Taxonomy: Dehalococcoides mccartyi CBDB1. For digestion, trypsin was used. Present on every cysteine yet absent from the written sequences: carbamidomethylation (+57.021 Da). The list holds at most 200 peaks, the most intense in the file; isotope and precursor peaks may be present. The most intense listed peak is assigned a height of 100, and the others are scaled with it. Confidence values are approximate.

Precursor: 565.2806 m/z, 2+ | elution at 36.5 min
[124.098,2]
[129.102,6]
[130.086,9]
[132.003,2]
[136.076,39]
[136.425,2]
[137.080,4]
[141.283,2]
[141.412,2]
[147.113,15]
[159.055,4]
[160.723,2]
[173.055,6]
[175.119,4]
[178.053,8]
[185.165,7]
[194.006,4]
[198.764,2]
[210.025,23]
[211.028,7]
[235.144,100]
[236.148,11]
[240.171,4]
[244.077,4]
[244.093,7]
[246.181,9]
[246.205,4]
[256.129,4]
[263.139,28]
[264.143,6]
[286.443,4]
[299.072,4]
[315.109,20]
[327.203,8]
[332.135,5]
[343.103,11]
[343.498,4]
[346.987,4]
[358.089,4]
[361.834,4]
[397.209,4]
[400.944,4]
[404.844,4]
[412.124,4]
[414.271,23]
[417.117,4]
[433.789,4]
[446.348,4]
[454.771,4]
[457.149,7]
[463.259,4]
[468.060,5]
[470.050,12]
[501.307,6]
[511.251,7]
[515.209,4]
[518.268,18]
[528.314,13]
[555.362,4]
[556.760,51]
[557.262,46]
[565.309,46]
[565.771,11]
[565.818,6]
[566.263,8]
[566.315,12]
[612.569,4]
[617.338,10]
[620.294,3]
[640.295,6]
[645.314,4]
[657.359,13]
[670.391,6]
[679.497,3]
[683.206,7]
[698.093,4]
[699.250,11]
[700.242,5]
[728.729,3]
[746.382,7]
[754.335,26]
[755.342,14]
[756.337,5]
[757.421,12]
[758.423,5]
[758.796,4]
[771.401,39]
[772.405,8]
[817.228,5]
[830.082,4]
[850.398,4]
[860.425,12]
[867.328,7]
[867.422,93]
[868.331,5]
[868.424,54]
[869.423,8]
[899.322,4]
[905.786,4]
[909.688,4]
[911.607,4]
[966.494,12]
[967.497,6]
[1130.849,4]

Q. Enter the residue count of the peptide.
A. The peptide is 9 residues long.

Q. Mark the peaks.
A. y1-H2O at 129.102, y1-NH3 at 130.086, immonium Y at 136.076, immonium Y isotope at 137.080, y1 at 147.113, a2 at 235.144, a2 isotope at 236.148, int(NE) at 244.093, y4++ at 256.129, b2 at 263.139, b2 isotope at 264.143, int(VLN) at 327.203, y3 at 397.209, y4 at 511.251, y5 at 640.295, y6 at 754.335, y6 isotope at 755.342, y7-NH3 at 850.398, y7 at 867.422, y7 isotope at 868.424, y7 2nd isotope at 869.423, y8 at 966.494, y8 isotope at 967.497

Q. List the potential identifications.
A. YVLNENYSK
Conf.: 0.99